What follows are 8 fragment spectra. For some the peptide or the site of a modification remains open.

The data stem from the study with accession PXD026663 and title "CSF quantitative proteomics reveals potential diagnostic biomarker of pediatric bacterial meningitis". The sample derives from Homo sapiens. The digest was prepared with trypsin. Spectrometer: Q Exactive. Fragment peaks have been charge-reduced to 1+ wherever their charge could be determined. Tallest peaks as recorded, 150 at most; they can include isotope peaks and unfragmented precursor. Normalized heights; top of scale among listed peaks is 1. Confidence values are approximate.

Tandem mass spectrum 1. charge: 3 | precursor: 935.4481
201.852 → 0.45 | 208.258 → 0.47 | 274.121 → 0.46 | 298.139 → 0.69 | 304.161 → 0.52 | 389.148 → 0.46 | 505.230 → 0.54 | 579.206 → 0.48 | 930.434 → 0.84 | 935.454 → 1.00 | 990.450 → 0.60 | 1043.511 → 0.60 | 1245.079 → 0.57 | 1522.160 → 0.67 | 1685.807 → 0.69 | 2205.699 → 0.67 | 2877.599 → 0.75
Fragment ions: none made
Candidate: no reliable match

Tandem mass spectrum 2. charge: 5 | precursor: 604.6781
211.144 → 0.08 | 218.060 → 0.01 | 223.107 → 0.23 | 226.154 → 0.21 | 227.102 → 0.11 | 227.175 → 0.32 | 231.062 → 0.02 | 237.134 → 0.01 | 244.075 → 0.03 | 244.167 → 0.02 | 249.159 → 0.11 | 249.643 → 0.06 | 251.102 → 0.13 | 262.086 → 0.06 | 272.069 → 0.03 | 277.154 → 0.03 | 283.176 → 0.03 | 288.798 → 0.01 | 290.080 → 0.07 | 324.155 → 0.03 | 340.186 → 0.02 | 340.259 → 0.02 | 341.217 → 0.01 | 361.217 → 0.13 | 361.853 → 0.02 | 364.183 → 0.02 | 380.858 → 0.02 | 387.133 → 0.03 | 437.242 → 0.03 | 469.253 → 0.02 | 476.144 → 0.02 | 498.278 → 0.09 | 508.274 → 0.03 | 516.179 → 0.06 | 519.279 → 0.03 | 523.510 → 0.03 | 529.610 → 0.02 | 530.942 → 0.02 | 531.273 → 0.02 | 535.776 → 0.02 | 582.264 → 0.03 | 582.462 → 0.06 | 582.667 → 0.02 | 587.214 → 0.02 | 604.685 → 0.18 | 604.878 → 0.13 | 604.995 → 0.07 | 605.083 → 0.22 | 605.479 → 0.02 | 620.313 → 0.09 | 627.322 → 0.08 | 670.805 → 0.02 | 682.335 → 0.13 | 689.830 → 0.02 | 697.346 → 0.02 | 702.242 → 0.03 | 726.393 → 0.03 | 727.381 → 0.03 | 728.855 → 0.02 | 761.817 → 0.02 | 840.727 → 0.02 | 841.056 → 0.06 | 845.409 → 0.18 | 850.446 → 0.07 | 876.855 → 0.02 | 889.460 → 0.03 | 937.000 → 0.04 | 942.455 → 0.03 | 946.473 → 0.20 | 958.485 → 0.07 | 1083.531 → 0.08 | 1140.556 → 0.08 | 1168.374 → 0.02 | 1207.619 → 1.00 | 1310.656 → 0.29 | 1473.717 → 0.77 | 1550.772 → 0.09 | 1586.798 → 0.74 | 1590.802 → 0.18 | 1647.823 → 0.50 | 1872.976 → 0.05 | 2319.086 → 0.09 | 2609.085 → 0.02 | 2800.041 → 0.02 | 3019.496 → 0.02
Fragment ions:
m/z 211.144: b2
m/z 249.643: y4++
m/z 324.155: int. PPE
m/z 340.186: b3
m/z 361.217: y3
m/z 380.858: y9+++
m/z 387.133: int. PEC[Carbamidomethyl]
m/z 437.242: int. PPEI
m/z 476.144: int. C[Carbamidomethyl]EAD
m/z 498.278: y4
m/z 508.274: int. PPEIA
m/z 516.179: int. PEC[Carbamidomethyl]E
m/z 587.214: int. PEC[Carbamidomethyl]EA
m/z 627.322: y5
m/z 697.346: y18+++
m/z 702.242: int. PEC[Carbamidomethyl]EAD
m/z 726.393: y6
m/z 840.727: y22+++
m/z 889.460: y7
m/z 937.000: y16++
m/z 946.473: y8
m/z 1140.556: y9
m/z 1550.772: y13
m/z 1647.823: y14
m/z 1872.976: y16
Candidate: LPEC[Carbamidomethyl]EADDGC[Carbamidomethyl]PKPPEIAH[Carbamidomethyl]GYVEHSVR
Reliability: 0.40
Alternatives: LPEC[Carbamidomethyl]EADDGC[Carbamidomethyl]PKPPE[Carbamidomethyl]IAHGYVEHSVR, 0.30

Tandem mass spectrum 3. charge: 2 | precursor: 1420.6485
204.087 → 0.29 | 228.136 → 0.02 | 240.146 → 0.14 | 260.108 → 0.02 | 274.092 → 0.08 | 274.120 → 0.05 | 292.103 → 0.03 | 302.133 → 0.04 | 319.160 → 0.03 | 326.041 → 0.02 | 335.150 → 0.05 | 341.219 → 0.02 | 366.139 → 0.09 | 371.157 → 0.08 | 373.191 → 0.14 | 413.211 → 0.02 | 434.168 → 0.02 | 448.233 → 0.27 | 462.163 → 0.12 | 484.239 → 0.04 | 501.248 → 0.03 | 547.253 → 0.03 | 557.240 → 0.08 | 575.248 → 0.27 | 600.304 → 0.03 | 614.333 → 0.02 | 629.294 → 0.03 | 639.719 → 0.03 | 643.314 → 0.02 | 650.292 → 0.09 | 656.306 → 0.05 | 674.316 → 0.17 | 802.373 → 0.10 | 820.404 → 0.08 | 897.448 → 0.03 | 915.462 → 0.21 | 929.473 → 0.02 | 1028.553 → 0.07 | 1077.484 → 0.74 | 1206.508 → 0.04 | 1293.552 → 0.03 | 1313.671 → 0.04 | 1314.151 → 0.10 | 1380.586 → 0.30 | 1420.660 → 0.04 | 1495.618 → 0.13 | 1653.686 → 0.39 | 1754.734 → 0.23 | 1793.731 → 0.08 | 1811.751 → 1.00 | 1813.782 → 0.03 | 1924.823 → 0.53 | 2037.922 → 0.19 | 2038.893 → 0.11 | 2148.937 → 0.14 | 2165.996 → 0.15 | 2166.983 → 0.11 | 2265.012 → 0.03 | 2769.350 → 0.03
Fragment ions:
m/z 228.136: int. VQ
m/z 260.108: int. VC[Carbamidomethyl]
m/z 274.120: int. C[Carbamidomethyl]L
m/z 302.133: b3
m/z 335.150: y2
m/z 341.219: int. LVQ
m/z 373.191: int. VC[Carbamidomethyl]L
m/z 434.168: a4
m/z 448.233: y3
m/z 462.163: b4
m/z 501.248: int. C[Carbamidomethyl]LVQ
m/z 547.253: a5
m/z 557.240: b5-H2O
m/z 575.248: b5
m/z 650.292: y5
m/z 656.306: b6-H2O
m/z 674.316: b6
m/z 802.373: b7
m/z 820.404: y7
m/z 897.448: b8-H2O
m/z 915.462: b8
m/z 1028.553: b9
m/z 1077.484: y9
m/z 1206.508: y10
m/z 1293.552: y11
m/z 1380.586: y12
m/z 1495.618: y13
m/z 1653.686: y15
m/z 1754.734: y16
m/z 1793.731: y17-H2O
m/z 1811.751: y17
m/z 1924.823: y18
m/z 2037.922: y19
m/z 2148.937: y20-NH3
m/z 2165.996: y20
m/z 2166.983: y20 M+1
m/z 2265.012: y21
Candidate: SDVC[Carbamidomethyl]LVQLLGTGTDSSEPC[Carbamidomethyl]GLSDLC[Carbamidomethyl]R selected as M+1
Reliability: 0.99
Alternatives: none
PTMs: carbamidomethylation on C4, carbamidomethylation on C19 and carbamidomethylation on C25
Molecular formula: C114H191N33O45S3
Theoretical neutral mass: 2838.2834 Da
Share of listed intensity explained: 82%
Organism: Homo sapiens

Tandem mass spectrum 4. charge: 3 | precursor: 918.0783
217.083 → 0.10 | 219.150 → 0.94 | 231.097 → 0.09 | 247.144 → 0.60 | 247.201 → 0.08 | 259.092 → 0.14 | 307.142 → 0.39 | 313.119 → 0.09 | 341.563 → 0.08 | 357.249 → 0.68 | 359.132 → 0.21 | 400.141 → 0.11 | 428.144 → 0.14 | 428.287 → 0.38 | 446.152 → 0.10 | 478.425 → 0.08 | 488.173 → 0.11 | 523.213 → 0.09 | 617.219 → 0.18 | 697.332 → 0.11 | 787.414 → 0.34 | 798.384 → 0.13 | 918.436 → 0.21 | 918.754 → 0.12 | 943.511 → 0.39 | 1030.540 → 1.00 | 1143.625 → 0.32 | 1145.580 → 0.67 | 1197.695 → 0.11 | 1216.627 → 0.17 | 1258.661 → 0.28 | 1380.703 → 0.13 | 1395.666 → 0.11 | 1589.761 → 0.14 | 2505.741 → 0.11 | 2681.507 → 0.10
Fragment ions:
m/z 307.142: y2
m/z 359.132: b3
m/z 488.173: b4
m/z 617.219: b5
m/z 697.332: y5
m/z 798.384: y6
m/z 1145.580: y9
m/z 1216.627: y10
Candidate: N[Deamidated]GWEEIGEVDENYAPIHTYQVC[Carbamidomethyl]K
Reliability: 0.85
Alternatives: none
PTMs: deamidation on N1 and carbamidomethylation on C22
Molecular formula: C121H174N30O42S
Theoretical neutral mass: 2751.2123 Da
Share of listed intensity explained: 22%
Organism: Homo sapiens

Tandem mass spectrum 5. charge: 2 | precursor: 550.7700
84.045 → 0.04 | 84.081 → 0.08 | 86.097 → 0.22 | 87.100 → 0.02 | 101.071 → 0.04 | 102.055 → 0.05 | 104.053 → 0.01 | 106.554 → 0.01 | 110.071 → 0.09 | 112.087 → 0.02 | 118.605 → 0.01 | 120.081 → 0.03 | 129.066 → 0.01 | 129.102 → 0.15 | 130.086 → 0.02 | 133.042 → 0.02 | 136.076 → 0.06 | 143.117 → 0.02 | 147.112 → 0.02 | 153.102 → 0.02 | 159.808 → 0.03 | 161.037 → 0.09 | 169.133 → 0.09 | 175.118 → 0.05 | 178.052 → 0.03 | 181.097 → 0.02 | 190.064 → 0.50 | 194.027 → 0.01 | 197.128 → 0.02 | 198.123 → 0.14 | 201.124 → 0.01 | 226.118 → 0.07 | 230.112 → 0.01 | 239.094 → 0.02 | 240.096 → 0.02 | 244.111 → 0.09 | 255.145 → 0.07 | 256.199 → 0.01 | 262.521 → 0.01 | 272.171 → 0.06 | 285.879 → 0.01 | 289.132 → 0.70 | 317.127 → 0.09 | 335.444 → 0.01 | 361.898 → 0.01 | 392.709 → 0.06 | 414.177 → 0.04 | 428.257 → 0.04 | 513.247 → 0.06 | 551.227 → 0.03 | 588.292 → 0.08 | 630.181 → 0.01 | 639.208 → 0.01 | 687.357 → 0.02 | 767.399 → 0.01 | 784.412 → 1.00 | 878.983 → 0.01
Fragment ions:
m/z 112.087: imm(R-NH3)
m/z 133.042: imm(C(cam))
m/z 169.133: int. VP-CO
m/z 175.118: y1
m/z 190.064: a1
m/z 197.128: int. VP
m/z 255.145: y2-NH3
m/z 272.171: y2
m/z 289.132: a2
m/z 317.127: b2
m/z 392.709: y7++
m/z 414.177: b3
m/z 428.257: y4
m/z 513.247: b4
m/z 588.292: y5
m/z 687.357: y6
m/z 784.412: y7
Candidate: [Carbamidomethyl]-C[Carbamidomethyl]VPVC[Carbamidomethyl]GVPR
Reliability: 0.60
Alternatives: none

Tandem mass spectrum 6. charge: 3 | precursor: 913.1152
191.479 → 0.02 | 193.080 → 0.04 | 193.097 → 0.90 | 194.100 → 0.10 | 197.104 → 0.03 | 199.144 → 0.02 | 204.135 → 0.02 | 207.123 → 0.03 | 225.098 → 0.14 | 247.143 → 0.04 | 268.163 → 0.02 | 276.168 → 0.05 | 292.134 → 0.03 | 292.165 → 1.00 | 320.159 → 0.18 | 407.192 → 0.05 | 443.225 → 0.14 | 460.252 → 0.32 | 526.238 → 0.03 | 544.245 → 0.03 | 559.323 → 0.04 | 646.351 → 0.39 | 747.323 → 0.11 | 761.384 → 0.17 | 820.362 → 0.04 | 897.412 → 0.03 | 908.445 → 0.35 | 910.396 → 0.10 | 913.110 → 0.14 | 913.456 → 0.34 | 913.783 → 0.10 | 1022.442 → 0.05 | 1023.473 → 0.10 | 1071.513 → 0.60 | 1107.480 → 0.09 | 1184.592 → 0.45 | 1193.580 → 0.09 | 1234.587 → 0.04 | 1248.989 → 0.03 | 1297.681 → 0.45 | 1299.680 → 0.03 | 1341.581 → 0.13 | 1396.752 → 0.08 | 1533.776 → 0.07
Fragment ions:
m/z 193.097: a1
m/z 194.100: a1 M+1
m/z 197.104: int. SH-CO
m/z 225.098: int. SH
m/z 292.165: a2
m/z 320.159: b2
m/z 407.192: b3
m/z 443.225: y4-NH3
m/z 460.252: y4
m/z 526.238: b4-H2O
m/z 544.245: b4
m/z 559.323: y5
m/z 646.351: y6
m/z 761.384: y7
m/z 820.362: b6
m/z 908.445: y8
m/z 913.110: parent+++
m/z 1071.513: y9
m/z 1107.480: b9
m/z 1184.592: y10
m/z 1297.681: y11
m/z 1341.581: b11
m/z 1396.752: y12
Candidate: [Carbamidomethyl]-YVSHFETEGPHVLLYFDSVPTSR
Reliability: 0.70
Alternatives: none

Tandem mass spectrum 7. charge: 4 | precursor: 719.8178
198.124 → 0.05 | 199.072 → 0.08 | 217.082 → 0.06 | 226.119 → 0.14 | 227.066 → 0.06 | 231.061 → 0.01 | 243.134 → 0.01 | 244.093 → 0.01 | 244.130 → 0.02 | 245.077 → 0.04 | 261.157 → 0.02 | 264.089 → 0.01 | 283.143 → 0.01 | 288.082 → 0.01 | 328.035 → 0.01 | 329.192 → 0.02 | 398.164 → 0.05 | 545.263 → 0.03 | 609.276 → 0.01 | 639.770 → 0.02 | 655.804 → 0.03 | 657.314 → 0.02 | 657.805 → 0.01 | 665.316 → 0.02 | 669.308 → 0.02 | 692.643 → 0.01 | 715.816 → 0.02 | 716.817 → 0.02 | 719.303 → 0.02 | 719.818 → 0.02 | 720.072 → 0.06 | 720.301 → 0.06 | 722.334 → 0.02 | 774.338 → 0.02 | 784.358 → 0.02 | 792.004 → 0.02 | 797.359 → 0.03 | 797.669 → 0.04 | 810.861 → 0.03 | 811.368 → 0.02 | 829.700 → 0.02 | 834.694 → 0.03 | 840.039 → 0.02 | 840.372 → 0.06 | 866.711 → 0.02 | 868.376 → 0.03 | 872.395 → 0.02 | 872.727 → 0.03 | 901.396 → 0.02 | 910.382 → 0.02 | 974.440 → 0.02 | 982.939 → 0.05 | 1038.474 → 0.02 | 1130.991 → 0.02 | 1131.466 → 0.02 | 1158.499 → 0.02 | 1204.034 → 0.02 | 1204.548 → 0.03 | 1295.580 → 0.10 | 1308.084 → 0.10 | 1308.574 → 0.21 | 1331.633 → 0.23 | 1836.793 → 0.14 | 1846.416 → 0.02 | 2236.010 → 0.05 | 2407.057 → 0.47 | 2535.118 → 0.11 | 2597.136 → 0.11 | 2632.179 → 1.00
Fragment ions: none made
Candidate: no peptide assigned

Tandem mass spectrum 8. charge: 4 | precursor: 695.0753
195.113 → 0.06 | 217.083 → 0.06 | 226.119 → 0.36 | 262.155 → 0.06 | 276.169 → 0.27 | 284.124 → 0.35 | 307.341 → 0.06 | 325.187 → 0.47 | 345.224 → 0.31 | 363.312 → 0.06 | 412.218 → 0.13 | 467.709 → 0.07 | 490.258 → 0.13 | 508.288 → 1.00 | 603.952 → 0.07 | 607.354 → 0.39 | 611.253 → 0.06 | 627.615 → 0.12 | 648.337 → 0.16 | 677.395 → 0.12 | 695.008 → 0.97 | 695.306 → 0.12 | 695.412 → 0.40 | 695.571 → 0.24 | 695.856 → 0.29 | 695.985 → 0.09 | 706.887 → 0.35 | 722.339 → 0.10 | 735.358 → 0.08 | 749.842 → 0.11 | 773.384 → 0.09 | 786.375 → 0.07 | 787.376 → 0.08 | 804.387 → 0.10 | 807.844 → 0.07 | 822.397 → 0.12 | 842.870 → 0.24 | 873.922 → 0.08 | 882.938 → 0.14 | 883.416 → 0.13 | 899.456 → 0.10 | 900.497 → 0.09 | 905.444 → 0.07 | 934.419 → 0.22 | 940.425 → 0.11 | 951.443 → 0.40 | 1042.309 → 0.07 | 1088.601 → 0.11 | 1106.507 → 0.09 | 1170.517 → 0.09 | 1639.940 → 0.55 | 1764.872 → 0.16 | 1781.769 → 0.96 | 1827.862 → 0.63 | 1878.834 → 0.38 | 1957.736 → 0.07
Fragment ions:
m/z 276.169: y2
m/z 284.124: int. PAD
m/z 325.187: int. QVP
m/z 467.709: y8++
m/z 722.339: y6
m/z 749.842: y13++
m/z 786.375: b7
m/z 842.870: y15++
m/z 883.416: y24+++
m/z 899.456: b8
m/z 934.419: y8
m/z 1781.769: y16
m/z 1878.834: y17
Candidate: EGVQKEDIPPADLSDQVPDTESETR with a sodium ion in place of a proton (+21.982 Da); the site is not settled
Reliability: 0.40
Alternatives: none